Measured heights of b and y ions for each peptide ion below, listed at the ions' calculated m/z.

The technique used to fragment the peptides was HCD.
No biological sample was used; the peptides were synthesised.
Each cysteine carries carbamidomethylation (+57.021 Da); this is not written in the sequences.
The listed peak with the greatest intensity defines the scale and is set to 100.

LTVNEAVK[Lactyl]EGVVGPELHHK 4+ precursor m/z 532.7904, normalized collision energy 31
147.1128 74 y(1)
215.1390 30 b(2)
284.1717 37 y(2)
314.2074 17 b(3)
339.1943 9 y(9)+++
380.7086 53 y(6)++
401.2156 5 y(11)+++
409.2194 68 y(7)++
421.2306 33 y(3)
428.2504 14 b(4)
458.7536 69 y(8)++
464.2609 4 b(8)++
467.9210 29 y(12)+++
500.9438 11 y(13)+++
508.2878 29 y(9)++
528.7822 1 b(9)++
536.7985 42 y(10)++
557.2930 40 b(5)
601.3198 71 y(11)++
628.3301 27 b(6)
656.3614 4 b(12)++
663.3573 8 y(5)
684.8721 9 b(13)++
701.3779 63 y(12)++
727.3985 30 b(7)
733.3985 1 b(14)++
750.9121 9 y(13)++
760.4100 34 y(6)
786.4307 3 y(14)++
817.4315 100 y(7)
854.4618 3 b(16)++
916.4999 59 y(8)
927.5146 4 b(8)
1056.5571 2 b(9)
1072.5898 15 y(10)
1201.6324 2 y(11)

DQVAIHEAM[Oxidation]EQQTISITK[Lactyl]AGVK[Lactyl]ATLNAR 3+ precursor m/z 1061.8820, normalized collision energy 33
175.1190 18 y(1)
244.0928 23 b(2)
246.1561 7 y(2)
343.1612 13 b(3)
360.1990 15 y(3)
414.1983 9 b(4)
473.2831 13 y(4)
570.7531 4 b(10)++
574.3307 22 y(5)
634.7824 8 b(11)++
645.3679 32 y(6)
664.3413 5 b(6)
698.8117 13 b(12)++
749.3356 17 b(13)++
793.3839 11 b(7)
805.8776 2 b(14)++
845.4839 41 y(7)
849.3936 3 b(15)++
864.4210 12 b(8)
944.5524 22 y(8)
1001.5738 100 y(9)
1011.4564 15 b(9)
1072.6110 76 y(10)
1120.5468 4 b(20)++
1140.4990 18 b(10)
1268.5576 25 b(11)
1272.7271 28 y(11)
1305.6576 5 b(23)++
1373.7747 46 y(12)
1385.7239 8 y(24)++
1396.6162 9 b(12)
1486.8588 9 y(13)
1497.6638 6 b(13)
1573.8907 24 y(14)
1610.7479 7 b(14)
1788.0226 3 y(16)

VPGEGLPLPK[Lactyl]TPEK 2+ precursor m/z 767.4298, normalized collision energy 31
147.1128 24 y(1)
197.1284 16 b(2)
254.1499 5 b(3)
373.2082 42 y(3)
383.1925 17 b(4)
440.2140 25 b(5)
474.2558 26 y(4)
491.2844 2 y(8)++
553.2980 34 b(6)
650.3508 7 b(7)
674.3719 7 y(5)
717.8956 30 y(13)++
763.4349 7 b(8)
771.4247 66 y(6)
884.5088 6 y(7)
981.5615 100 y(8)
1094.6456 11 y(9)
1151.6670 10 y(10)
1161.6514 6 b(11)
1280.7096 6 y(11)
1337.7311 14 y(12)
1434.7838 1 y(13)

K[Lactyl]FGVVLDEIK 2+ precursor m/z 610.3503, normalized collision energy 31
147.1128 19 y(1)
260.1969 8 y(2)
348.1918 33 b(2)
389.2395 5 y(3)
405.2133 39 b(3)
504.2664 32 y(4)
617.3505 7 y(5)
716.4189 23 y(6)
815.4873 7 y(7)
831.4611 11 b(7)
872.5088 100 y(8)
960.5037 4 b(8)
1019.5771 21 y(9)

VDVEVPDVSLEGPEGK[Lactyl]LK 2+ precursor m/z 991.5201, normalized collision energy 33
147.1128 3 y(1)
215.1026 23 b(2)
260.1969 2 y(2)
314.1711 30 b(3)
443.2137 56 b(4)
460.3130 2 y(3)
517.3344 10 y(4)
542.2820 7 b(5)
639.3348 1 b(6)
646.3770 1 y(5)
672.3563 1 y(12)++
720.8827 4 y(13)++
743.4298 14 y(6)
754.3618 2 b(7)
770.4169 2 y(14)++
800.4512 37 y(7)
853.4302 1 b(8)
929.4938 17 y(8)
940.4622 1 b(9)
1042.5779 8 y(9)
1129.6100 23 y(10)
1182.5889 3 b(11)
1228.6783 10 y(11)
1343.7053 5 y(12)
1440.7581 100 y(13)
1539.8264 4 y(14)
1668.8690 2 y(15)

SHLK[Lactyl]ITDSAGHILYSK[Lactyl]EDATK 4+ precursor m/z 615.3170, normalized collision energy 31
147.1128 25 y(1)
225.0982 59 b(2)
248.1605 20 y(2)
269.6528 16 b(4)++
319.1976 38 y(3)
338.1823 30 b(3)
376.7187 69 b(6)++
425.7113 6 y(7)++
434.2245 25 y(4)
434.2322 25 b(7)++
477.7482 3 b(8)++
507.2429 5 y(8)++
538.2984 100 b(4)
563.2672 44 y(5)
610.3069 24 b(11)++
651.3824 49 b(5)
666.8489 38 b(12)++
688.8564 16 y(11)++
723.3910 34 b(13)++
752.4301 16 b(6)
752.8857 11 y(13)++
763.3832 21 y(6)
796.4017 29 y(14)++
804.9227 6 b(14)++
848.4387 25 b(15)++
850.4153 49 y(7)
853.9152 13 y(15)++
867.4570 1 b(7)
904.4391 28 y(16)++
954.4891 3 b(8)
1013.4786 18 y(8)
1070.5315 3 b(18)++
1082.5476 2 b(10)
1126.5626 25 y(9)
1219.6066 1 b(11)
1239.6467 10 y(10)
1376.7056 3 y(11)
1433.7271 3 y(12)

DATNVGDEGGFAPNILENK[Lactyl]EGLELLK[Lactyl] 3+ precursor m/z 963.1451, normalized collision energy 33
110.0706 2 y(1)++
187.0713 48 b(2)
288.1190 28 b(3)
402.1619 60 b(4)
501.2303 100 b(5)
558.2518 11 b(6)
574.3447 22 y(4)
673.2787 10 b(7)
687.4287 5 y(5)
744.4502 36 y(6)
802.3214 9 b(8)
873.4928 26 y(7)
877.4827 27 y(14)++
916.3643 9 b(10)
1063.4327 9 b(11)
1073.6089 13 y(8)
1134.4698 26 b(12)
1187.6519 28 y(9)
1316.6943 89 y(10)
1429.7784 66 y(11)
1542.8625 10 y(12)
1753.9583 34 y(14)

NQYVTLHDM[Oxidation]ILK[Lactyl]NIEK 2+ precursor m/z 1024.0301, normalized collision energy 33
147.1128 12 y(1)
243.1088 100 b(2)
276.1554 16 y(2)
389.2395 12 y(3)
406.1721 64 b(3)
503.2824 25 y(4)
505.2405 10 b(4)
606.2882 5 b(5)
664.8476 3 y(10)++
703.3985 18 y(5)
771.9135 3 y(12)++
772.8925 3 b(12)++
816.4825 9 y(6)
856.4312 5 b(7)
971.4581 7 b(8)
1118.4935 5 b(9)
1191.6289 4 y(9)
1231.5776 5 b(10)
1328.6879 8 y(10)
1344.6616 6 b(11)
1542.8196 5 y(12)

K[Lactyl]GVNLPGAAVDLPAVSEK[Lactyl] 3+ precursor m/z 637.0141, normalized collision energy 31
110.0706 51 y(1)++
258.1448 14 b(2)
303.1607 9 y(5)++
341.2001 10 b(6)++
348.1765 4 y(2)
351.6871 19 y(6)++
369.7109 50 b(7)++
405.2294 42 b(8)++
435.2086 32 y(3)
440.7480 1 b(9)++
471.2562 17 b(4)
515.2768 18 y(9)++
534.2770 26 y(4)
550.7953 12 y(10)++
584.3402 84 b(5)
586.3139 32 y(11)++
604.3377 9 b(12)++
605.3141 21 y(5)
614.8246 1 y(12)++
702.3668 100 y(6)
738.4145 69 b(7)
781.4329 7 b(16)++
809.4516 7 b(8)
815.4509 35 y(7)
845.9542 3 b(17)++
880.4887 51 b(9)
930.4778 75 y(8)
1029.5463 78 y(9)
1100.5834 90 y(10)
1325.6947 5 y(13)

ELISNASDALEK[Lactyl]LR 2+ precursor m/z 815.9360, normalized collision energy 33
175.1190 17 y(1)
243.1339 62 b(2)
288.2030 9 y(2)
356.2180 7 b(3)
443.2500 4 b(4)
488.3191 15 y(3)
557.2930 1 b(5)
617.3617 20 y(4)
628.3301 4 b(6)
638.3306 1 y(11)++
730.4457 19 y(5)
801.4828 40 y(6)
901.4261 1 b(9)
916.5098 31 y(7)
1003.5419 83 y(8)
1014.5102 1 b(10)
1074.5790 46 y(9)
1188.6219 39 y(10)
1275.6539 100 y(11)
1388.7380 17 y(12)

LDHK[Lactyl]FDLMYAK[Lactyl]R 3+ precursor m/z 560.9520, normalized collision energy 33
175.1190 15 y(1)
223.6397 1 y(3)++
229.1183 6 b(2)
305.1714 7 y(4)++
357.1845 5 b(5)++
366.1772 6 b(3)
370.6916 1 y(5)++
375.2350 11 y(2)
414.6980 10 b(6)++
446.2722 47 y(3)
471.2400 1 b(7)++
566.2933 11 b(4)
609.3355 100 y(4)
713.3617 7 b(5)
740.3760 33 y(5)
828.3887 38 b(6)
853.4600 4 y(6)
941.4727 26 b(7)
968.4870 2 y(7)
1072.5132 5 b(8)

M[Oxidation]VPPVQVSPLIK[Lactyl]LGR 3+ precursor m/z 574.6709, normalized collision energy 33
175.1190 27 y(1)
232.1404 7 y(2)
247.1111 21 b(2)
345.2245 11 y(3)
434.7844 17 y(7)++
441.2166 8 b(4)
540.2850 16 b(5)
545.3406 23 y(4)
658.4246 28 y(5)
668.3436 33 b(6)
738.4509 34 y(13)++
767.4120 7 b(7)
771.5087 15 y(6)
868.5615 100 y(7)
955.5935 31 y(8)
1054.6619 13 y(9)
1182.7205 5 y(10)

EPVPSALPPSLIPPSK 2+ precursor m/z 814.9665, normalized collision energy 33
147.1128 7 y(1)
227.1026 9 b(2)
234.1448 3 y(2)
326.1711 5 b(3)
331.1976 9 y(3)
423.2238 1 b(4)
428.2504 100 y(4)
468.2816 10 y(9)++
541.3344 3 y(5)
581.2930 2 b(6)
652.3846 2 y(13)++
694.3770 3 b(7)
741.4505 1 y(7)
838.5033 5 y(8)
935.5560 75 y(9)
1048.6401 7 y(10)
1088.5986 1 b(11)
1119.6772 4 y(11)
1206.7092 4 y(12)
1303.7620 20 y(13)